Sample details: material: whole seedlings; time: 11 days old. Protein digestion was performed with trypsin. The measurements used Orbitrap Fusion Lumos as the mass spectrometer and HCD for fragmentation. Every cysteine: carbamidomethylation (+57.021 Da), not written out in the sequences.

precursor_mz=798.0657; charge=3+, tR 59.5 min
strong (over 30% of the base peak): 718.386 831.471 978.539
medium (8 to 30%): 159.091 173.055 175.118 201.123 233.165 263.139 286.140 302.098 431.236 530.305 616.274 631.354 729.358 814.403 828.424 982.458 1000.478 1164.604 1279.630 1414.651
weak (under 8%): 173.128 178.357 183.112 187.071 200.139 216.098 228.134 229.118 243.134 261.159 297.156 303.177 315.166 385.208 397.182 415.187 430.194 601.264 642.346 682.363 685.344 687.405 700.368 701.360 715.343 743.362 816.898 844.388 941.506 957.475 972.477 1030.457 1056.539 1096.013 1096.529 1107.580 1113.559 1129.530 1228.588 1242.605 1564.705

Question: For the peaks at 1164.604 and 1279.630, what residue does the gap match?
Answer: Here the gap is 115.026, a match for aspartate (D) with its residue mass of 115.027.

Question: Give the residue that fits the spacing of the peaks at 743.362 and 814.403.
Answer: The interval measures 71.041 and matches alanine (A), residue mass 71.037.

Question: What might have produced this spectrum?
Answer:
1. (+43.01)-ELVKDDAWLDGEFISTVQQR, probable

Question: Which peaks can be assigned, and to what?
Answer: y1 = 175.118 | y2 = 303.177 | y3 = 431.236 | y4 = 530.305 | y5 = 631.354 | y6 = 718.386 | y7 = 831.471 | y8 = 978.539 | y9 = 1107.580 | y10 = 1164.604 | y11 = 1279.630 | b1 = 173.055 | b2 = 286.140 | b3 = 385.208 | b6 = 743.362 | b7 = 814.403 | b8 = 1000.478 | b9 = 1113.559 | b10 = 1228.588 | b12 = 1414.651 | y6-H2O = 700.368 | y6-NH3 = 701.360 | y14-NH3 2+ = 816.898 | b8-H2O = 982.458 | b9-NH3 = 1096.529 | b17-H2O 2+ = 972.477 | internal IS-CO = 173.128 | internal IS-H2O = 183.112 | internal DA = 187.071 | internal VQ-CO = 200.139 | internal IS = 201.123 | internal VQ = 228.134 | internal LD = 229.118 | internal FI-CO = 233.165 | internal FI = 261.159 | internal DDA = 302.098 | internal LDGE = 415.187 | internal KDDA = 430.194 | imm(W) = 159.091

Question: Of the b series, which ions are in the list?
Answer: b1, b2, b3, b6, b7, b8, b9, b10 and b12.

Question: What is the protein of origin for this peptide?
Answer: Malate dehydrogenase 1, cytoplasmic (MDH1, P93819), residues 212 to 231 (shared; other genes: 3).

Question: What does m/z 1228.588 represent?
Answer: What appears at m/z 1228.588 is b10, namely the first 10 residues (ELVKDDAWLD), charge 1+.

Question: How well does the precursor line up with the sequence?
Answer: A theoretical m/z of 798.0642 puts the error at +1.9 ppm.